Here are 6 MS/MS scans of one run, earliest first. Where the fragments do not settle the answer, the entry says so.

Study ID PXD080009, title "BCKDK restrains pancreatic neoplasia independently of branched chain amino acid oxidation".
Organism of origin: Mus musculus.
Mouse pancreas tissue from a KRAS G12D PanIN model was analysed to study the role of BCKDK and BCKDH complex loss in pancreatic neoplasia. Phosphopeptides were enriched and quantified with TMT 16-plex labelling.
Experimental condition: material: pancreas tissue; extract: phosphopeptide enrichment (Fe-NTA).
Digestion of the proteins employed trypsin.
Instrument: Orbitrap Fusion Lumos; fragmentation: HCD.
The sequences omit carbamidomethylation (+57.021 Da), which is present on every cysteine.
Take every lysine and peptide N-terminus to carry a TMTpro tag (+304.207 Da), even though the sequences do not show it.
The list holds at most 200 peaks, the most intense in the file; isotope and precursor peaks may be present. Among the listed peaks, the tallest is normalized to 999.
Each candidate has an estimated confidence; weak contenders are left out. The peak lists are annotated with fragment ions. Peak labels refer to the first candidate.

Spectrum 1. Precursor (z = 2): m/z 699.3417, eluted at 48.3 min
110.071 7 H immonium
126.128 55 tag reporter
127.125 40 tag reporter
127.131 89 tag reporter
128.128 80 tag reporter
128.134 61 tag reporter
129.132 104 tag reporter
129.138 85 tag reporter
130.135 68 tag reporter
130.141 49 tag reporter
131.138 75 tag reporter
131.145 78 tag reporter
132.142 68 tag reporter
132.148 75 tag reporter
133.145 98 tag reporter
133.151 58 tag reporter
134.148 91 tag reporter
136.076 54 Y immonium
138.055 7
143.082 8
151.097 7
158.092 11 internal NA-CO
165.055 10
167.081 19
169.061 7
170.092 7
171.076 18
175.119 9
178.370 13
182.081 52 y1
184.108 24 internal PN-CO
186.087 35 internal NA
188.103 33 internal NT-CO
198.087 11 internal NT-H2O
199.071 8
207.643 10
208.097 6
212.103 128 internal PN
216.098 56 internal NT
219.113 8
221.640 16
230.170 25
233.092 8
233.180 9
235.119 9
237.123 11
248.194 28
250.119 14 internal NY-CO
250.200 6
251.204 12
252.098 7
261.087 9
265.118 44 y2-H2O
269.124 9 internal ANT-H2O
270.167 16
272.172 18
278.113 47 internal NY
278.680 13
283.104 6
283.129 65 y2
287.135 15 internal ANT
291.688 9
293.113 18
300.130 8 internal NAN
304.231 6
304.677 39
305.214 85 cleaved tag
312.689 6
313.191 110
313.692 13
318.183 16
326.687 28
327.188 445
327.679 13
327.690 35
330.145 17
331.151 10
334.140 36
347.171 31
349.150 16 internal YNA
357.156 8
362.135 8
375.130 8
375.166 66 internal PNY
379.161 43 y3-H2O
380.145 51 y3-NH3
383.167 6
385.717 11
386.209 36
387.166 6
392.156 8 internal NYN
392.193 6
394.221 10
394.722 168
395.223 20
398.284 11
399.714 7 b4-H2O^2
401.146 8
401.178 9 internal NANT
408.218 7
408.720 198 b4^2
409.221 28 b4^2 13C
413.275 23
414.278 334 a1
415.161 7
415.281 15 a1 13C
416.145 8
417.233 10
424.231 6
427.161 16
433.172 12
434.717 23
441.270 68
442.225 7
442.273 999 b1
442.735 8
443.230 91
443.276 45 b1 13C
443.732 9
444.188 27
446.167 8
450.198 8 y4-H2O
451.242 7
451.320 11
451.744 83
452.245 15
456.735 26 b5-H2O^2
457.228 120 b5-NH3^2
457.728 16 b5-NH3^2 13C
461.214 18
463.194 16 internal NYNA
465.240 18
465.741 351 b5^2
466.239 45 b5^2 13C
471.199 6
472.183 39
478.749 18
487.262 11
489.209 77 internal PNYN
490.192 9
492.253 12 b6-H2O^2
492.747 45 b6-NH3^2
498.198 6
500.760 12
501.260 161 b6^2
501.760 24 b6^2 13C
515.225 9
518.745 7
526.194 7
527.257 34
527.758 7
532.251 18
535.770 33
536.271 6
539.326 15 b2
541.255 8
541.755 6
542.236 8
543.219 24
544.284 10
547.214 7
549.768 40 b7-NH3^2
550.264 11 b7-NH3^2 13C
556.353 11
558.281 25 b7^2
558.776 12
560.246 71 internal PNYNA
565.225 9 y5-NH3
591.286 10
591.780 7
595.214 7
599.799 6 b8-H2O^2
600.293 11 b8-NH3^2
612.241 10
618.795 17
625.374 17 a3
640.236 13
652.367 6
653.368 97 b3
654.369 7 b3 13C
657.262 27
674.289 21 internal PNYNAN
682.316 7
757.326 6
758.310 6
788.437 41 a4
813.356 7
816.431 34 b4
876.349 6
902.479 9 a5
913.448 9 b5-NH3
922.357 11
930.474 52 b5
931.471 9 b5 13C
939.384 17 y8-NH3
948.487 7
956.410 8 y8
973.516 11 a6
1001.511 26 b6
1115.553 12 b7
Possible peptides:
1. HPNYNANTY: 0.99
PTMs: only the fixed ones | Precursor neutral mass: 1396.669 Da | Residues whose order the peaks leave open: none

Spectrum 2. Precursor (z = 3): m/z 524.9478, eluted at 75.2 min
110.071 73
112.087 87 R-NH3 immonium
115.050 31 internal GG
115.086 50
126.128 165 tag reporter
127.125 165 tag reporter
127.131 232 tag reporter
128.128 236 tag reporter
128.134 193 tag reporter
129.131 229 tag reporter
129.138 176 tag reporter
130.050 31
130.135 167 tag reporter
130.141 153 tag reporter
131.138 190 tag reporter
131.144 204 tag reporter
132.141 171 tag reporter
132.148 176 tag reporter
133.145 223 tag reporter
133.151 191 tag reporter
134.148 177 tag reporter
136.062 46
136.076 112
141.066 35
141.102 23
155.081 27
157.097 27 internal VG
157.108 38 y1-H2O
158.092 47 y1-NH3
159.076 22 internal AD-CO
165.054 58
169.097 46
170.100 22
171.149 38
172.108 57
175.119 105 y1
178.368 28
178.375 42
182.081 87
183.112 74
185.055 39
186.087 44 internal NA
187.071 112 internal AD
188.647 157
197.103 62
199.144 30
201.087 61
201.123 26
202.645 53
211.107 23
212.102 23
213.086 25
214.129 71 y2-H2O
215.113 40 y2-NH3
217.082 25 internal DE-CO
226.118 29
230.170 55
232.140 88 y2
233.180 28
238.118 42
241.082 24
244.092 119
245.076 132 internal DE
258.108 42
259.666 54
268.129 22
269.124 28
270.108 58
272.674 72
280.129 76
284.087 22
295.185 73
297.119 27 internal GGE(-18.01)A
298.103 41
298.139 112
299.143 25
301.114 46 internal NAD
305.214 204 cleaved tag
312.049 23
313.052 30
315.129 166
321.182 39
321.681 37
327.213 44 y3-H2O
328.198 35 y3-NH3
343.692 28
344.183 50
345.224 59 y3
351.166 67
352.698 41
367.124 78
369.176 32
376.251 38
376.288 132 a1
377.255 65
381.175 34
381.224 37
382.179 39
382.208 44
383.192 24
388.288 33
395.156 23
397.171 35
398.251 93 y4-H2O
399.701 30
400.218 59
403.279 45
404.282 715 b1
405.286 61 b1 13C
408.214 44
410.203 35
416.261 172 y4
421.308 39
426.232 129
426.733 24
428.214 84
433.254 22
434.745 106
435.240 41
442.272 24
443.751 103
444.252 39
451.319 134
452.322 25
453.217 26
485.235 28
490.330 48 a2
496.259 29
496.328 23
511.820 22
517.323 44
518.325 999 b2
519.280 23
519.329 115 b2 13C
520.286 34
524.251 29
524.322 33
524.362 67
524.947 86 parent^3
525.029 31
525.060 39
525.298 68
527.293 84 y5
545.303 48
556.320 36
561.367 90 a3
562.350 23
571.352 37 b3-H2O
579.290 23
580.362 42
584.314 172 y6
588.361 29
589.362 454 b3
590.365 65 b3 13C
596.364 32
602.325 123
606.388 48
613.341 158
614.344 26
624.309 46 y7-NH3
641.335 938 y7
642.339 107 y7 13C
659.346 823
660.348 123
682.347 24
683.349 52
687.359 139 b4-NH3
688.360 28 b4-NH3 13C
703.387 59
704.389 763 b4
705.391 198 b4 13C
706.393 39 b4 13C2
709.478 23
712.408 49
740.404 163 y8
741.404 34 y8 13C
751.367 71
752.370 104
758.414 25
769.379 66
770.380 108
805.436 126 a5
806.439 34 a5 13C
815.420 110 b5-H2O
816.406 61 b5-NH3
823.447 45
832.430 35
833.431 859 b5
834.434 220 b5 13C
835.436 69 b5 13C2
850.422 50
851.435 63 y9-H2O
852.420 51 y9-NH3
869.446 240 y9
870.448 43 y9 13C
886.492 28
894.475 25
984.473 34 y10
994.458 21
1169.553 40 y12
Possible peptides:
1. VNADEVGGE(-18.01)ALGR: 0.60
2. something else: 0.40
Precursor neutral mass: 1571.822 Da

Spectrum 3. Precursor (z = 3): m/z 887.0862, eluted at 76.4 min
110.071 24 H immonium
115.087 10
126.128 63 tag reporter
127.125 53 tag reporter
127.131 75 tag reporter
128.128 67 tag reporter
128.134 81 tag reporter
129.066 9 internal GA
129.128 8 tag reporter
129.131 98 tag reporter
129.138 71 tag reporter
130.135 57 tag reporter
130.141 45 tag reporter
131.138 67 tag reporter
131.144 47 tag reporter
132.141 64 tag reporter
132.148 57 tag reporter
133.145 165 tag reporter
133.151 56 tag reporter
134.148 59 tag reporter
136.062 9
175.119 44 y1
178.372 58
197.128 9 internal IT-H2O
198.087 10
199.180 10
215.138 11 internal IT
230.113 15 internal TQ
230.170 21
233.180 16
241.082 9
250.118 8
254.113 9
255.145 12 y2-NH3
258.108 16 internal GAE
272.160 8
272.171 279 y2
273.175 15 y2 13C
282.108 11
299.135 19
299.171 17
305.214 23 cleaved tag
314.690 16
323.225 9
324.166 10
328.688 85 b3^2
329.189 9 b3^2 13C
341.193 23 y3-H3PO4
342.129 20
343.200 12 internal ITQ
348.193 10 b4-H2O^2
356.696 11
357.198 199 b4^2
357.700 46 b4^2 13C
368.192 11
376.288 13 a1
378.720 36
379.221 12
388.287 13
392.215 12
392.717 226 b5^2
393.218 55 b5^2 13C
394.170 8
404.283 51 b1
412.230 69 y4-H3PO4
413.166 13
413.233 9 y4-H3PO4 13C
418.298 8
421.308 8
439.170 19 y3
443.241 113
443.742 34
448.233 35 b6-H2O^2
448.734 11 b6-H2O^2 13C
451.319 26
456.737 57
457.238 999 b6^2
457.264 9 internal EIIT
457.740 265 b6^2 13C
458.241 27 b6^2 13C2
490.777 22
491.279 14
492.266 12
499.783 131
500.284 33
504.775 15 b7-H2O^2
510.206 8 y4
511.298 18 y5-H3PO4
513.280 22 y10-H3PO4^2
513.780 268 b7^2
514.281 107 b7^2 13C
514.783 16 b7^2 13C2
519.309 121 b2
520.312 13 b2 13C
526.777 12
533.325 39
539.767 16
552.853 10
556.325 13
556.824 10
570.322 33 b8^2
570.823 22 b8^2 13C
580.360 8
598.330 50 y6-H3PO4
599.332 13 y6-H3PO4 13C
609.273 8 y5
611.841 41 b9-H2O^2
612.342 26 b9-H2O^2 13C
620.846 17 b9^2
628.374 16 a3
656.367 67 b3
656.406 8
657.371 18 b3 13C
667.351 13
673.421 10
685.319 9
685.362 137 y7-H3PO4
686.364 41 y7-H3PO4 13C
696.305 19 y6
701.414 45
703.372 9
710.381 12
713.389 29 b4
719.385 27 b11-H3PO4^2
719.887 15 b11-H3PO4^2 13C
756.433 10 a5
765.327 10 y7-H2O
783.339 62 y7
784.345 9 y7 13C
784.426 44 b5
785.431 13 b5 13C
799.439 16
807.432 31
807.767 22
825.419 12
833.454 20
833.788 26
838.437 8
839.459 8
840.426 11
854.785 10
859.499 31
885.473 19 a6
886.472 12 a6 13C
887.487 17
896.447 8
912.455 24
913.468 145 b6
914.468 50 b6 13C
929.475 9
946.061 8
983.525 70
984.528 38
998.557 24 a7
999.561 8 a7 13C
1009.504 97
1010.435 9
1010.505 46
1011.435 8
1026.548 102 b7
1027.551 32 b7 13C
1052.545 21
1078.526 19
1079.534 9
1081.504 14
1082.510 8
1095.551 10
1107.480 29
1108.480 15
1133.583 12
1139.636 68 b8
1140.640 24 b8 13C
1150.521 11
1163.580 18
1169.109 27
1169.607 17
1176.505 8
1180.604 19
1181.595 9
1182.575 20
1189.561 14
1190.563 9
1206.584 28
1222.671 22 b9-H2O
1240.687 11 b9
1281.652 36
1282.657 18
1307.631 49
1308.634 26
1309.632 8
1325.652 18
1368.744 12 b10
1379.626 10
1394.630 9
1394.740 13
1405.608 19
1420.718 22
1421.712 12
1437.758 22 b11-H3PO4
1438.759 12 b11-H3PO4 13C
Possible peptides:
1. VDHGAEIITQS(+79.97)PSRSSVAS(+79.97)PR at M+1: 0.90
PTMs: phosphorylation on S11 and phosphorylation on S19 | Precursor neutral mass: 2658.237 Da (M+1 peak) | Residues whose order the peaks leave open: S11-R14

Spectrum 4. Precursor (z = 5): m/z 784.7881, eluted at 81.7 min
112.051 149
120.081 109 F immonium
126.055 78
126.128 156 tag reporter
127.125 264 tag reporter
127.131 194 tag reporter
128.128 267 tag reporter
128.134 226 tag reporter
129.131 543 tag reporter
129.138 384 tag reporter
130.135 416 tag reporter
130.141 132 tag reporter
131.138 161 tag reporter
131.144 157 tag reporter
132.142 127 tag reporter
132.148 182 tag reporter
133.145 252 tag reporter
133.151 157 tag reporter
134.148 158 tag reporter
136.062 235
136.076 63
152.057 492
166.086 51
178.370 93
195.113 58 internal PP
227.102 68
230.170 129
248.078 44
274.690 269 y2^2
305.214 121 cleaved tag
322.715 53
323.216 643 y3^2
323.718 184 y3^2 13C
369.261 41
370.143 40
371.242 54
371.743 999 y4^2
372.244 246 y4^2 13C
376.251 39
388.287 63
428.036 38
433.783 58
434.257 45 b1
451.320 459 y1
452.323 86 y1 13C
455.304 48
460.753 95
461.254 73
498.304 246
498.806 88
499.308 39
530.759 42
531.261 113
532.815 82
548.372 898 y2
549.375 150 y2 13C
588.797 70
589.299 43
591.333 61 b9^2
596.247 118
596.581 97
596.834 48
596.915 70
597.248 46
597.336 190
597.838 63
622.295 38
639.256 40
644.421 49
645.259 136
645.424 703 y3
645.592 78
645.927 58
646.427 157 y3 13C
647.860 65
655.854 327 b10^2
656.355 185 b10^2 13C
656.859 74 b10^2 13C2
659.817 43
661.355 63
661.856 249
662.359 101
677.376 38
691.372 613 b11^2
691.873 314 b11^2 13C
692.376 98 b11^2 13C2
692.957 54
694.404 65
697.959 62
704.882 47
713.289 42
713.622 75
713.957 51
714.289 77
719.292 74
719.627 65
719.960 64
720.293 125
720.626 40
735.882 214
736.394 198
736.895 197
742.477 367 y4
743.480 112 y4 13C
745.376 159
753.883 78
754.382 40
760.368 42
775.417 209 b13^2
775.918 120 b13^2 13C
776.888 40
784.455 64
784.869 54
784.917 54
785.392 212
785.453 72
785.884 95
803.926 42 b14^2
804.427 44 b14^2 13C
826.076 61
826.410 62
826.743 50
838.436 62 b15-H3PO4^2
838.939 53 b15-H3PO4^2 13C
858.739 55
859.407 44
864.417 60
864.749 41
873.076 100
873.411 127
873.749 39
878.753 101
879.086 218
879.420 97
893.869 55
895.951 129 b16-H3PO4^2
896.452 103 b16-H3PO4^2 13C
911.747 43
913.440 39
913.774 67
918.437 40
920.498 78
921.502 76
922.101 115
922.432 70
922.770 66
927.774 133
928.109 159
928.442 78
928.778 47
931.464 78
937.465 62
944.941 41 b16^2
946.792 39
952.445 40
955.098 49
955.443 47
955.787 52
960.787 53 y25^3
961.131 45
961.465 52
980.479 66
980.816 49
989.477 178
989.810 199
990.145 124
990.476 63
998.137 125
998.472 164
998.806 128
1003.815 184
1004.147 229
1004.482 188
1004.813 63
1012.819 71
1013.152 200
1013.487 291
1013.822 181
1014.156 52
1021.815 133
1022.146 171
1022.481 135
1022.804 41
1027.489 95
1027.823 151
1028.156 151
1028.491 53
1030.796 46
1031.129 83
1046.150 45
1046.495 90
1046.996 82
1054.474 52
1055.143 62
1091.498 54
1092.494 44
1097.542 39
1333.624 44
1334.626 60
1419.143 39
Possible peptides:
1. ESPRPPAAAEAPAGS(+79.97)DGEDGGRRDFVEAPPPK at M+1: 0.90
PTMs: phosphorylation on S15 | Precursor neutral mass: 3918.904 Da (M+1 peak) | Residues whose order the peaks leave open: S2-A7, P12-A13, S15-D16, G17-A28

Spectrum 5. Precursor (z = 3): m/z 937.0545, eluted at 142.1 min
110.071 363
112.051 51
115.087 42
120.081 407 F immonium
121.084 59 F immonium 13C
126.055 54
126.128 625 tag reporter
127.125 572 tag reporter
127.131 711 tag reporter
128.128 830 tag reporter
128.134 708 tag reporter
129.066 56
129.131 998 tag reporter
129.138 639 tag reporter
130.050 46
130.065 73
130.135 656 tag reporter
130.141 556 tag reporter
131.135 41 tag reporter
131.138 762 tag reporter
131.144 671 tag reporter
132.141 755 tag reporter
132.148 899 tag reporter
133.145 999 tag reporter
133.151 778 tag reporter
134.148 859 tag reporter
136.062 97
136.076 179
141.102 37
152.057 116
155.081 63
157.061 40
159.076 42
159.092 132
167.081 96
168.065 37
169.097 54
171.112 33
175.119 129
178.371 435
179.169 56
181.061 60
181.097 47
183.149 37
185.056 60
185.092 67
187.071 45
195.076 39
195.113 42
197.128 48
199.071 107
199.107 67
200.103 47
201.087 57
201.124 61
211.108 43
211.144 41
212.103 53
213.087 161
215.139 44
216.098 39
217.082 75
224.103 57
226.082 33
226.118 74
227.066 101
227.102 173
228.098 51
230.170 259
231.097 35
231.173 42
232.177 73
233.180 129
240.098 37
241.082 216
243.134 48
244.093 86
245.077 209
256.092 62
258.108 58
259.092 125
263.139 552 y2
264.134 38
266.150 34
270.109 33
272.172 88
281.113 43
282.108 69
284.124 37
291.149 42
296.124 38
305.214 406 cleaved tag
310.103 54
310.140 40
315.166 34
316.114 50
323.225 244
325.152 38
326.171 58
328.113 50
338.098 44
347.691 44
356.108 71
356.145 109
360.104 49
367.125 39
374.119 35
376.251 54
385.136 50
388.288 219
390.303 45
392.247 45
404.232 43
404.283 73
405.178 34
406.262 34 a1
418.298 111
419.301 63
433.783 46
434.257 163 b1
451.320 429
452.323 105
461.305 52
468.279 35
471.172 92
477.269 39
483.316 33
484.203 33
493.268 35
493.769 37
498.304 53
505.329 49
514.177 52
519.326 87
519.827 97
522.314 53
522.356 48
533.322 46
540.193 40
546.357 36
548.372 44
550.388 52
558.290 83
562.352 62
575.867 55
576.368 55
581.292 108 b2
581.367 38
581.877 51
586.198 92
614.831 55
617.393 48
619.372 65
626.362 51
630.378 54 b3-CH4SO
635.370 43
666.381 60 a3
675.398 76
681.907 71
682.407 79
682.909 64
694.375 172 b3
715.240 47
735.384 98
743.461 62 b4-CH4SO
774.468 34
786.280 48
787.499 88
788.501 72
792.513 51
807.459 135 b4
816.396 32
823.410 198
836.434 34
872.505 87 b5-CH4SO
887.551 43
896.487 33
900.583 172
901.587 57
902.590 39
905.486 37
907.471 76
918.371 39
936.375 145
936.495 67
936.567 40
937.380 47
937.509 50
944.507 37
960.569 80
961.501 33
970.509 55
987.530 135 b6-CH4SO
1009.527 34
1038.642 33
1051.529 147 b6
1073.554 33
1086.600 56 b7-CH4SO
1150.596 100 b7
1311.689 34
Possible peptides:
1. EM(+15.99)LLEDVGS(+79.97)EEEPEEDDEAPF: 0.65
2. something else: 0.35
Precursor neutral mass: 2808.142 Da

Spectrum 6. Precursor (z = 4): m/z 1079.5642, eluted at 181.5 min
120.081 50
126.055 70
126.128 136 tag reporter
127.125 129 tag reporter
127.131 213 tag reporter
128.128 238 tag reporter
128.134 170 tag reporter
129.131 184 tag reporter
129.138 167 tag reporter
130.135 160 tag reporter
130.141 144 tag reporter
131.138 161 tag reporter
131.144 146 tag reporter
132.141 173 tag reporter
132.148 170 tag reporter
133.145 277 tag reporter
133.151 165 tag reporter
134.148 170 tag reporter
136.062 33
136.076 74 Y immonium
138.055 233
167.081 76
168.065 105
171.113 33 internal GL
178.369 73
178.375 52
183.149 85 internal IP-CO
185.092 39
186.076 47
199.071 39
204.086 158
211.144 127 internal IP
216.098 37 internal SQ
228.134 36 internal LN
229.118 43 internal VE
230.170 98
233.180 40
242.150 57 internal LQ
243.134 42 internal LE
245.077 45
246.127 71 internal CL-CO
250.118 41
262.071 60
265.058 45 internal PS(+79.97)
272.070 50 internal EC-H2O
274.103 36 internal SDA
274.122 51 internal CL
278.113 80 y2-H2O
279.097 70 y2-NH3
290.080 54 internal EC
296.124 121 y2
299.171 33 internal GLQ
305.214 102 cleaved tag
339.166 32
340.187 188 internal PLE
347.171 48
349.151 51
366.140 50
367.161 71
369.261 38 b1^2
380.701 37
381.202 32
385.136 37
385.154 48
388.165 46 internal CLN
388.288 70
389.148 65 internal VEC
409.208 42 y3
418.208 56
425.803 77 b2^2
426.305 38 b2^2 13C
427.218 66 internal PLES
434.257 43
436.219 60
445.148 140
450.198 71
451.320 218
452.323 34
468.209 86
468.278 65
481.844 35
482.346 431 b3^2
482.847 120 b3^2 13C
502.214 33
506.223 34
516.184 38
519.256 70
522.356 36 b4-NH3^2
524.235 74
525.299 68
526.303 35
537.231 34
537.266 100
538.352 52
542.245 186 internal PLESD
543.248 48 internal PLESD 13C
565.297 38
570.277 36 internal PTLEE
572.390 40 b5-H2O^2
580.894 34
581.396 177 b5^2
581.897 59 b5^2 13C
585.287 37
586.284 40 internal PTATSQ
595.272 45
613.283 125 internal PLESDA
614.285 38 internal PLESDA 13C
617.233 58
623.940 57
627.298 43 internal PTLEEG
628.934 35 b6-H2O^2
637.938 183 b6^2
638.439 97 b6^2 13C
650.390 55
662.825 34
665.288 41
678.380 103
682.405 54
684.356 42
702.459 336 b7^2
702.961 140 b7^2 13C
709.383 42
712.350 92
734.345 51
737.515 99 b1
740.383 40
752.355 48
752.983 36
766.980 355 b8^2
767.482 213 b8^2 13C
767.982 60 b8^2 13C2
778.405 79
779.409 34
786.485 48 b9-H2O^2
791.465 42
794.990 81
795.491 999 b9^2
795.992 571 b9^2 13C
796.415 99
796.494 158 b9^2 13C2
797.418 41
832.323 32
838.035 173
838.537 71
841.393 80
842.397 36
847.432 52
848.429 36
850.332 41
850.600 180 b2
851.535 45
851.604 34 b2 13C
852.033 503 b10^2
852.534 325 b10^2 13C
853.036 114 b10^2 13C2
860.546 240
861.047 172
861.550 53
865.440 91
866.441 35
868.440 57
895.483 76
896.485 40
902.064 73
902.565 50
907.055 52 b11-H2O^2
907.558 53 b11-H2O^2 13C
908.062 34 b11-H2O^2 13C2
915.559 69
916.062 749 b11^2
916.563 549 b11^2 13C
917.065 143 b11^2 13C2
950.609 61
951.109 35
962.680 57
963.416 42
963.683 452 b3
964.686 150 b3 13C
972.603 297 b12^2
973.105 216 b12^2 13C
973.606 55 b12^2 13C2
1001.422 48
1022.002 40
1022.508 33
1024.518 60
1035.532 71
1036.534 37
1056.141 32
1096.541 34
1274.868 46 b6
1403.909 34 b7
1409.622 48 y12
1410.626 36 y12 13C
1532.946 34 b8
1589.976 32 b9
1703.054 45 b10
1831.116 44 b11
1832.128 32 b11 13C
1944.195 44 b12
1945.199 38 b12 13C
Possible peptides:
1. KIIPTLEEGLQLPS(+79.97)PTATSQLPLESDAVECLNY: 0.65
2. KIIPTLEEGLQLPSPTATS(+79.97)QLPLESDAVECLNY: 0.10
3. KIIPTLEEGLQLPSPTAT(+79.97)SQLPLESDAVECLNY: 0.05
4. KIIPTLEEGLQLPSPT(+79.97)ATSQLPLESDAVECLNY: 0.05
Precursor neutral mass: 4314.228 Da